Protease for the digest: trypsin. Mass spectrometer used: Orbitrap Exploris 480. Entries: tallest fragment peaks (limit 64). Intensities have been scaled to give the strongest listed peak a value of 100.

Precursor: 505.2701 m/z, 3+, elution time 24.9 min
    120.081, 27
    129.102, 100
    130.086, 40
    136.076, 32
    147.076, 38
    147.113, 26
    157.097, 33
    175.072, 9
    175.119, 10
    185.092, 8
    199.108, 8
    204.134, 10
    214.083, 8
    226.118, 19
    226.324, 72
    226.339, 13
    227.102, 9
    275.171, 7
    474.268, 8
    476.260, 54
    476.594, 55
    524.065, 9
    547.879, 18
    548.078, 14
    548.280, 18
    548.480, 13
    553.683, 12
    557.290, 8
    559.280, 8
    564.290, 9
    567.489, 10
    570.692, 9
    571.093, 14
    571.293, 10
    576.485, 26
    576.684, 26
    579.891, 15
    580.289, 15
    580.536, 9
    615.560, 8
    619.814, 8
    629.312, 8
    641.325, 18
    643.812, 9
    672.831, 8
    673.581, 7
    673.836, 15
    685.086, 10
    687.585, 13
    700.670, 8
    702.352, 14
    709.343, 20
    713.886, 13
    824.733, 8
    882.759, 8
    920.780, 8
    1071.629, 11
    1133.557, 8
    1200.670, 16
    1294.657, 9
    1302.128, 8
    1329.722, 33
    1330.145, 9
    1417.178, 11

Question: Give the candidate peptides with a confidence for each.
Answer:
1. SPEEARKELQAAGK	99%

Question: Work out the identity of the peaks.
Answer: {"y1": 147.113, "y2": 204.134, "y3": 275.171, "y5": 474.268, "y10": 1071.629, "y11": 1200.670, "y12": 1329.722, "y13^2": 713.886, "y13^3": 476.260, "b2": 185.092, "y1-H2O": 129.102, "y1-NH3": 130.086, "a2": 157.097, "y13^3 isotope": 476.594}